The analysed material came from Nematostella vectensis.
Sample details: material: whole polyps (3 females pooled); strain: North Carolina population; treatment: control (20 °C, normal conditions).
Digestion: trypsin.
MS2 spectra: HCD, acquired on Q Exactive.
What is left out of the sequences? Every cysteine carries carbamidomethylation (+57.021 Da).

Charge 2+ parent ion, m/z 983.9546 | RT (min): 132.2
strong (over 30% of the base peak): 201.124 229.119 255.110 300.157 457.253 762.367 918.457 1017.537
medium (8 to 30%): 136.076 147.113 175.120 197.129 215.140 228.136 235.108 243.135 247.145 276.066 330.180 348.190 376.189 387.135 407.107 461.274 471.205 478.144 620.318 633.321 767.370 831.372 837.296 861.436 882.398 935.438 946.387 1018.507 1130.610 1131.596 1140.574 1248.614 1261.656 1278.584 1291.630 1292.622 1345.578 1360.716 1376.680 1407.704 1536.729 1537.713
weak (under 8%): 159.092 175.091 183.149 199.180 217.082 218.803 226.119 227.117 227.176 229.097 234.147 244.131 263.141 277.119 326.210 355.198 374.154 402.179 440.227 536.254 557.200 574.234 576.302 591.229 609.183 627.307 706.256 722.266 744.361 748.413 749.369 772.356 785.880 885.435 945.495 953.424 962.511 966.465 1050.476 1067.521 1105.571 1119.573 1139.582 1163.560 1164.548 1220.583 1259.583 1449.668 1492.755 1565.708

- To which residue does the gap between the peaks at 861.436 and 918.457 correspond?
  The two peaks differ by 57.021; this matches glycine (G), residue mass 57.021.

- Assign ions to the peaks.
  y1 +K = 147.113, y2 +S = 234.147, y3 +N = 348.190, y4 +L = 461.274, y5 +D = 576.302, y6 +G = 633.321, y7 +E = 762.367, y8 +V = 861.436, y9 +G = 918.457, y11 +IV = 1130.610, y12 +M = 1261.656, y13 +D = 1376.680, b2 +DI = 229.119, b3 +A = 300.157, b5 +MC = 591.229, b6 +D = 706.256, b7 +M = 837.296, y3-H2O = 330.180, y7-H2O = 744.361, a2 = 201.124, internal LN = 228.136, internal CD = 276.066, internal MCD = 407.107, internal AMCD = 478.144

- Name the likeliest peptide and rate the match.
  DIAMCDMIVGVEGDLNSK, probability 0.99

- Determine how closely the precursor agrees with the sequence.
  Error in ppm: +5.1 (calculated m/z 983.9496).

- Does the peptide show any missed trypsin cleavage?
  No missed sites.